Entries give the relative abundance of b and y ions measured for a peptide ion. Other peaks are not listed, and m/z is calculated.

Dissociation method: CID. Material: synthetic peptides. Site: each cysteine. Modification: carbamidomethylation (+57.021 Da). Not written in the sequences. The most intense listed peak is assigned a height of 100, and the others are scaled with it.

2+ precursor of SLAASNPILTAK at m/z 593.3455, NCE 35
	201.123(23.00) = b2
	218.150(8.00) = y2
	272.160(27.00) = b3
	319.198(23.00) = y3
	343.198(18.01) = b4
	422.250(2.00) = y8^2
	430.230(11.00) = b5
	432.282(12.00) = y4
	457.769(2.00) = y9^2
	493.287(64.99) = y10^2
	544.273(17.00) = b6
	545.366(4.00) = y5
	549.830(2.00) = y11^2
	642.419(64.01) = y6
	754.409(5.00) = b8
	756.461(41.99) = y7
	843.493(85.99) = y8
	867.493(16.00) = b9
	914.531(54.98) = y9
	968.541(12.00) = b10
	985.568(100.00) = y10
	1039.578(5.00) = b11

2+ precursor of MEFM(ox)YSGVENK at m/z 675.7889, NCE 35
	261.090(30.00) = b2
	390.198(16.00) = y3
	408.159(13.00) = b3
	472.213(2.00) = y8^2
	489.267(5.00) = y4
	546.288(100.00) = y5
	555.194(15.00) = b4
	610.269(3.00) = y10^2
	633.320(41.99) = y6
	718.258(13.00) = b5
	796.384(52.98) = y7
	805.290(7.00) = b6
	862.311(2.00) = b7
	943.419(33.01) = y8
	961.379(18.99) = b8
	1090.422(64.01) = b9
	1204.465(4.00) = b10
	1219.530(5.00) = y10

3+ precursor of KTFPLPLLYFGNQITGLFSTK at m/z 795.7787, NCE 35
	248.160(2.00) = y2
	298.176(1.00) = y5^2
	335.193(23.00) = y3
	342.708(2.00) = b6^2
	377.218(4.00) = b3
	399.250(2.00) = b7^2
	455.792(4.00) = b8^2
	482.261(40.99) = y4
	497.782(3.00) = y9^2
	537.323(12.00) = b9^2
	554.803(4.00) = y10^2
	583.314(9.00) = y11^2
	587.355(20.00) = b5
	595.345(11.00) = y5
	610.858(15.00) = b10^2
	639.368(16.00) = b11^2
	652.366(41.99) = y6
	656.848(16.00) = y12^2
	684.408(2.00) = b6
	696.390(15.00) = b12^2
	738.380(23.00) = y13^2
	753.414(100.00) = y7
	760.419(60.99) = b13^2
	816.961(30.00) = b14^2
	851.464(5.00) = y15^2
	866.498(56.01) = y8
	867.485(43.99) = b15^2
	895.996(3.00) = b16^2
	899.991(18.01) = y16^2
	910.576(21.00) = b8
	952.538(45.00) = b17^2
	956.533(3.00) = y17^2
	994.557(12.00) = y9
	1005.059(9.00) = y18^2
	1026.072(56.98) = b18^2
	1069.588(18.99) = b19^2
	1073.639(25.00) = b9
	1078.593(5.00) = y19^2
	1108.600(11.00) = y10
	1120.112(3.00) = b20^2
	1129.117(6.00) = y20^2
	1165.621(26.00) = y11
	1220.708(10.00) = b10
	1277.729(9.00) = b11
	1312.690(9.00) = y12
	1391.772(4.00) = b12
	1475.753(4.00) = y13

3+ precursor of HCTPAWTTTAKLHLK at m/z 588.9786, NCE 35
	199.132(8.57) = y3^2
	260.197(8.57) = y2
	284.121(5.71) = b5^2
	298.097(25.71) = b2
	355.240(8.57) = y6^2
	377.160(11.43) = b6^2
	397.256(14.28) = y3
	399.145(11.43) = b3
	405.763(14.28) = y7^2
	427.684(11.43) = b7^2
	456.287(25.71) = y8^2
	478.208(5.71) = b8^2
	496.197(39.99) = b4
	506.811(28.56) = y9^2
	510.340(39.99) = y4
	528.732(11.43) = b9^2
	564.251(11.43) = b10^2
	567.234(71.44) = b5
	599.851(11.43) = y10^2
	628.298(5.71) = b11^2
	635.369(5.71) = y11^2
	638.435(22.85) = y5
	683.896(17.14) = y12^2
	684.840(37.13) = b12^2
	709.472(31.42) = y6
	734.420(74.27) = y13^2
	753.314(68.55) = b6
	810.520(100.00) = y7
	814.435(91.41) = y14^2
	854.361(11.43) = b7
	911.567(20.00) = y8
	1012.615(8.57) = y9
	1127.494(5.71) = b10

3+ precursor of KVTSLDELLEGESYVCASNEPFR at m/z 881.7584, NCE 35
	322.187(2.00) = y2
	329.218(1.00) = b3
	331.666(2.00) = y5^2
	375.182(2.00) = y6^2
	387.206(1.00) = b7^2
	416.250(2.00) = b4
	419.240(35.01) = y3
	490.716(6.00) = y8^2
	500.290(2.00) = b9^2
	529.334(3.00) = b5
	540.251(7.00) = y9^2
	548.283(29.00) = y4
	564.811(4.00) = b10^2
	593.322(3.00) = b11^2
	644.361(9.00) = b6
	657.843(5.00) = b12^2
	662.326(18.99) = y5
	665.298(8.00) = y11^2
	701.359(14.00) = b13^2
	729.820(8.00) = y12^2
	749.358(34.01) = y6
	758.330(13.00) = y13^2
	773.404(21.00) = b7
	782.891(17.00) = b14^2
	820.395(23.00) = y7
	822.852(24.00) = y14^2
	832.425(26.00) = b15^2
	886.488(4.00) = b8
	912.440(11.00) = b16^2
	935.936(8.00) = y16^2
	947.959(22.00) = b17^2
	980.425(42.99) = y8
	991.475(22.00) = b18^2
	999.572(14.00) = b9
	1000.457(14.00) = y17^2
	1048.496(47.00) = b19^2
	1057.970(8.00) = y18^2
	1079.494(24.00) = y9
	1113.018(100.00) = b20^2
	1114.512(33.01) = y19^2
	1128.615(8.00) = b10
	1158.028(5.00) = y20^2
	1161.544(5.00) = b21^2
	1185.636(6.00) = b11
	1208.552(6.00) = y21^2
	1235.078(16.00) = b22^2
	1242.557(4.00) = y10
	1258.087(6.00) = y22^2
	1314.679(6.00) = b12
	1329.589(5.00) = y11
	1401.711(2.00) = b13
	1564.774(3.00) = b14
	1663.843(4.00) = b15

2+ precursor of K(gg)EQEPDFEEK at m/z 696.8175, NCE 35
	276.155(9.00) = y2
	372.188(21.00) = b2
	405.198(5.00) = y3
	500.246(17.00) = b3
	552.266(33.01) = y4
	559.243(1.00) = b8^2
	575.749(1.00) = y9^2
	629.289(41.99) = b4
	667.293(4.00) = y5
	726.342(1.00) = b5
	764.346(100.00) = y6
	841.369(18.01) = b6
	893.389(26.00) = y7
	988.437(9.00) = b7
	1021.447(34.01) = y8
	1117.480(17.00) = b8
	1150.490(6.00) = y9
	1246.522(11.00) = b9

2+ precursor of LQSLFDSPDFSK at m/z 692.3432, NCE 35
	234.145(2.00) = y2
	242.150(18.01) = b2
	329.182(7.00) = b3
	381.213(4.00) = y3
	442.266(4.00) = b4
	571.772(4.00) = y10^2
	589.334(5.00) = b5
	593.293(16.00) = y5
	635.801(7.00) = y11^2
	680.325(22.00) = y6
	704.361(5.00) = b6
	791.393(4.00) = b7
	795.352(37.99) = y7
	942.420(58.98) = y8
	1003.473(3.00) = b9
	1055.504(18.99) = y9
	1142.536(100.00) = y10
	1150.542(4.00) = b10
	1237.573(2.00) = b11

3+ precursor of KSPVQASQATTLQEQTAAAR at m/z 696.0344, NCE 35
	246.156(18.01) = y2
	309.172(2.00) = y6^2
	317.193(36.01) = y3
	373.693(2.00) = y7^2
	388.230(34.01) = y4
	412.255(8.00) = b4
	413.725(4.00) = b8^2
	437.723(10.00) = y8^2
	449.243(6.00) = b9^2
	489.278(41.99) = y5
	494.265(18.01) = y9^2
	499.767(14.00) = b10^2
	540.314(8.00) = b5
	544.788(10.00) = y10^2
	550.291(22.00) = b11^2
	595.312(10.00) = y11^2
	606.833(58.01) = b12^2
	611.351(16.00) = b6
	617.337(56.01) = y6
	630.831(10.00) = y12^2
	670.862(100.00) = b13^2
	735.383(77.98) = b14^2
	738.376(10.00) = y14^2
	746.379(66.02) = y7
	773.895(2.00) = y15^2
	799.413(46.00) = b15^2
	826.442(6.00) = b8
	837.924(6.00) = y16^2
	849.936(50.00) = b16^2
	874.438(89.99) = y8
	885.455(75.98) = b17^2
	887.458(4.00) = y17^2
	897.479(12.00) = b9
	920.974(60.01) = b18^2
	935.984(39.99) = y18^2
	956.492(52.00) = b19^2
	979.500(4.00) = y19^2
	987.522(18.01) = y9
	998.527(10.00) = b10
	1088.569(10.00) = y10
	1099.574(12.00) = b11
	1189.617(4.00) = y11
	1212.658(12.00) = b12
	1340.717(2.00) = b13
	1469.759(2.00) = b14

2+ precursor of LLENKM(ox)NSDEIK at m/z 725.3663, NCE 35
	227.175(13.00) = b2
	260.197(29.00) = y2
	356.218(10.00) = b3
	373.199(3.00) = b6^2
	389.239(21.00) = y3
	426.692(1.00) = y7^2
	470.261(1.00) = b4
	473.737(1.00) = b8^2
	490.740(2.00) = y8^2
	504.266(25.00) = y4
	531.250(2.00) = b9^2
	547.761(60.99) = y9^2
	591.298(30.00) = y5
	595.772(10.00) = b10^2
	598.356(35.01) = b5
	612.282(77.98) = y10^2
	652.314(8.00) = b11^2
	668.824(100.00) = y11^2
	705.341(52.00) = y6
	745.391(15.00) = b6
	852.377(81.98) = y7
	859.434(14.00) = b7
	946.466(13.00) = b8
	980.472(3.00) = y8
	1061.493(26.00) = b9
	1094.515(50.00) = y9
	1190.536(41.99) = b10
	1223.557(34.01) = y10
	1303.620(46.00) = b11

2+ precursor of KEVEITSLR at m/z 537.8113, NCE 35
	175.119(9.52) = y1
	258.145(9.52) = b2
	288.203(4.76) = y2
	350.697(4.76) = b6^2
	357.213(9.52) = b3
	375.235(9.52) = y3
	394.213(7.14) = b7^2
	450.755(4.76) = b8^2
	473.764(14.28) = y8^2
	476.283(28.56) = y4
	486.256(9.52) = b4
	589.367(38.09) = y5
	599.340(7.14) = b5
	700.388(9.52) = b6
	718.409(52.39) = y6
	787.420(2.38) = b7
	817.478(92.87) = y7
	900.504(7.14) = b8
	946.520(100.00) = y8

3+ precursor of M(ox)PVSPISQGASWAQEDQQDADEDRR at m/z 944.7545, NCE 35
	331.220(4.00) = y2
	344.164(5.00) = b3
	345.662(1.00) = y5^2
	381.180(4.00) = y6^2
	431.196(4.00) = b4
	566.753(7.00) = y9^2
	575.290(2.00) = y4
	624.266(3.00) = y10^2
	641.333(2.00) = b6
	688.787(2.00) = y11^2
	728.365(3.00) = b7
	752.817(3.00) = y12^2
	761.354(5.00) = y6
	788.335(3.00) = y13^2
	856.423(3.00) = b8
	876.381(1.00) = y7
	881.375(6.00) = y14^2
	913.445(5.00) = b9
	924.891(15.00) = y15^2
	960.409(3.00) = y16^2
	984.482(1.00) = b10
	988.920(18.01) = y17^2
	1004.439(2.00) = y8
	1052.949(5.00) = y18^2
	1071.514(1.00) = b11
	1096.465(23.00) = y19^2
	1132.498(4.00) = y9
	1153.007(7.00) = y20^2
	1201.534(83.98) = y21^2
	1245.050(100.00) = y22^2
	1247.525(3.00) = y10
	1257.593(2.00) = b12
	1294.584(18.99) = y23^2
	1328.630(2.00) = b13
	1329.572(2.00) = b24^2